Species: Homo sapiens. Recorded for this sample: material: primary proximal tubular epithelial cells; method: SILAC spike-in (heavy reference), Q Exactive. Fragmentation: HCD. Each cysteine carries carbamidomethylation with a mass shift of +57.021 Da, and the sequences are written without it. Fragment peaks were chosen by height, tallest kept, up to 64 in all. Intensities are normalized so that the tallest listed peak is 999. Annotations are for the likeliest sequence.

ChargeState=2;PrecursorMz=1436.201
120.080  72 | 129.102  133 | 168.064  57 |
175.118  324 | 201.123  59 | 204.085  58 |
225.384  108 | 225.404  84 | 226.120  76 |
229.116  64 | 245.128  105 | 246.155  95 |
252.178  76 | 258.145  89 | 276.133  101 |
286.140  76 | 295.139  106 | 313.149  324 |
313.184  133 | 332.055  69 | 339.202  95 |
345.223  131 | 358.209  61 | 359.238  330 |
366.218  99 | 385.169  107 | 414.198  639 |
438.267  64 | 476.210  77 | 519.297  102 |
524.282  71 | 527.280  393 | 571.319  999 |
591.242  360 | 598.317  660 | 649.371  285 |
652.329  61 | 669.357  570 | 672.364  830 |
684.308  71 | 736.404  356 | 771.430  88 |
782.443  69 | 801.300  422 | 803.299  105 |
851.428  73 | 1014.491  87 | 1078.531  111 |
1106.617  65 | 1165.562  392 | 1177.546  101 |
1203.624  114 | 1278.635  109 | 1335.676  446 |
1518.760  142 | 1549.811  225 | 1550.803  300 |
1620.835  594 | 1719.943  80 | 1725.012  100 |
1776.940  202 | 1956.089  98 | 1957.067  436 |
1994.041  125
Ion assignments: 175.118 is y1, 246.155 is y2, 359.238 is y3, 571.319 is y5, 672.364 is y6, 771.430 is y7, 1078.531 is y9, 1165.562 is y10, 1278.635 is y11, 1335.676 is y12, 1549.811 is y14, 1620.835 is y15, 1776.940 is y17, 229.116 is b2, 385.169 is b4-H2O, 201.123 is a2, 258.145 is internal-TGV, 295.139 is internal-PSQ-H2O, 313.149 is internal-PSQ, 476.210 is internal-PSQY, 591.242 is internal-PSQYD, 120.080 is imm(F), 1550.803 is y14 M+1
Proposed peptide: DLSSPSQYDTGVALTGLSCFVTPDLAR with an M+1 precursor [probable]
PTMs: only the fixed ones
Bonds covered: 14 of 26
Protein: AP-3 complex subunit delta-1 (AP3D1, O14617)
Species: Homo sapiens